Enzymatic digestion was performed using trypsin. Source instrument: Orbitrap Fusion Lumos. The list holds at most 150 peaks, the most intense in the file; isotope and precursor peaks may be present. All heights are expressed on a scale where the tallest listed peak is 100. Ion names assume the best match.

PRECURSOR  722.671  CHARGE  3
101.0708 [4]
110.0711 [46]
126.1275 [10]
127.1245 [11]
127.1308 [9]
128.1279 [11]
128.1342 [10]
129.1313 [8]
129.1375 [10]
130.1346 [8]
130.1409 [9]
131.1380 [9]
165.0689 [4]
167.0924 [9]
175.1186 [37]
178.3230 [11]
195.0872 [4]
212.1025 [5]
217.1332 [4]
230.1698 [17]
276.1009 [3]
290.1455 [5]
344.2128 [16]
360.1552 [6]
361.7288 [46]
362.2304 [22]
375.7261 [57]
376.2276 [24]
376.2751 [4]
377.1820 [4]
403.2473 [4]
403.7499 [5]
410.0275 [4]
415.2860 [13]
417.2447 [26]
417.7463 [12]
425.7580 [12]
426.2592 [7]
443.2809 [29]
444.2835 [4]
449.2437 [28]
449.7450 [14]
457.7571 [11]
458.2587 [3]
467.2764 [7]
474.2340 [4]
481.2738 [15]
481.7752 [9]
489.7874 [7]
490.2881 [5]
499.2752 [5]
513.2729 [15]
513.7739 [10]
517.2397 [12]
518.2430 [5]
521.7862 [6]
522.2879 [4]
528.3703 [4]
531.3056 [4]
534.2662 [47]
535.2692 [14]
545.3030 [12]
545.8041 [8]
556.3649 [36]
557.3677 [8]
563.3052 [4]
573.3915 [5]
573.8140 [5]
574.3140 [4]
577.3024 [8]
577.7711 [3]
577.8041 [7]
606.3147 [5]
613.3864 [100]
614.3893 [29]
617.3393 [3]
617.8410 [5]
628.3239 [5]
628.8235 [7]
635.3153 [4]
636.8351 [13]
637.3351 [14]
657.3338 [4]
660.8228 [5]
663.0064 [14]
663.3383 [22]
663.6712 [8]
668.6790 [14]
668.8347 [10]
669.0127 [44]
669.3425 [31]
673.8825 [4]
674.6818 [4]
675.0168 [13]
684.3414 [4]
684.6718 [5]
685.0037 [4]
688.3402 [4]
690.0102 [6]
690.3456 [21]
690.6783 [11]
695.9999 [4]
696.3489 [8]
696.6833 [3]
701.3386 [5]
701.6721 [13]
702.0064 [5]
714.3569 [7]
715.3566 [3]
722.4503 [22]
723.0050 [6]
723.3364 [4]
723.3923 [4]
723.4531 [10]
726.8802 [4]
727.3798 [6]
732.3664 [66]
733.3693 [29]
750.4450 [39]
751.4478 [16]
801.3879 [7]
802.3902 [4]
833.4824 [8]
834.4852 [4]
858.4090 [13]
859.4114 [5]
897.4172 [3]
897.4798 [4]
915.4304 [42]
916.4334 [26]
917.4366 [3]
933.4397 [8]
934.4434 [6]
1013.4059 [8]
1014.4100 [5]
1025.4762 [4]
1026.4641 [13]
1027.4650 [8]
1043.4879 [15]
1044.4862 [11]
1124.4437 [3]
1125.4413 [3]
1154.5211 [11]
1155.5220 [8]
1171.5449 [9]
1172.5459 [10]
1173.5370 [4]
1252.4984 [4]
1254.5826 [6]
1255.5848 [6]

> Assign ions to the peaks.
[(101.07, "Q immonium"), (110.07, "H immonium"), (126.13, "tag reporter"), (127.12, "tag reporter"), (127.13, "tag reporter"), (128.13, "tag reporter"), (128.13, "tag reporter"), (129.13, "tag reporter"), (129.14, "tag reporter"), (130.13, "tag reporter"), (130.14, "tag reporter"), (131.14, "tag reporter"), (167.09, "internal GH-CO"), (175.12, "y1"), (195.09, "internal GH"), (230.17, "intact tag"), (276.10, "internal M(ox)Q"), (290.15, "y2"), (344.21, "b1"), (360.16, "internal PFD"), (375.73, "b5++"), (376.23, "b5++ isotope"), (415.29, "a2"), (443.28, "b2"), (444.28, "b2 isotope"), (449.24, "b6++"), (449.75, "b6++ isotope"), (513.27, "b7++"), (513.77, "b7++ isotope"), (517.24, "y4-NH3"), (518.24, "y4-NH3 isotope"), (528.37, "a3"), (534.27, "y4"), (535.27, "y4 isotope"), (556.36, "b3"), (557.37, "b3 isotope"), (577.30, "b8++"), (577.80, "b8++ isotope"), (613.39, "b4"), (614.39, "b4 isotope"), (635.32, "y5"), (668.83, "b11-H3PO4++"), (690.01, "prec-H3PO4+++"), (701.34, "prec-CH4SO+++"), (701.67, "prec-CH4SO+++ isotope"), (702.01, "prec-CH4SO+++ 2nd isotope"), (714.36, "y6-H2O"), (715.36, "y6-H2O isotope"), (722.45, "a5"), (732.37, "y6"), (733.37, "y6 isotope"), (750.45, "b5"), (751.45, "b5 isotope"), (801.39, "y7-H3PO4"), (802.39, "y7-H3PO4 isotope"), (833.48, "b6-CH4SO"), (834.49, "b6-CH4SO isotope"), (858.41, "y8-H3PO4"), (859.41, "y8-H3PO4 isotope"), (897.48, "b6"), (915.43, "y9-H3PO4"), (916.43, "y9-H3PO4 isotope"), (917.44, "y9-H3PO4 2nd isotope"), (1013.41, "y9"), (1014.41, "y9 isotope"), (1043.49, "y10-H3PO4"), (1044.49, "y10-H3PO4 isotope"), (1124.44, "y10-NH3"), (1125.44, "y10-NH3 isotope"), (1171.54, "y11-H3PO4"), (1172.55, "y11-H3PO4 isotope"), (1252.50, "y11-NH3")]

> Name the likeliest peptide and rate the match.
(tmt)-NVLGHM(ox)QQGGS(ph)PTPFDR
Conf.: 0.99

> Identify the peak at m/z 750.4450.
m/z 750.4450, ion b5, the first 5 residues (NVLGH), charge 1+.

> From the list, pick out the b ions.
b1, b2, b3, b4, b5, b6, b7 and b8.

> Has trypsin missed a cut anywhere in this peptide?
Missed sites: 0.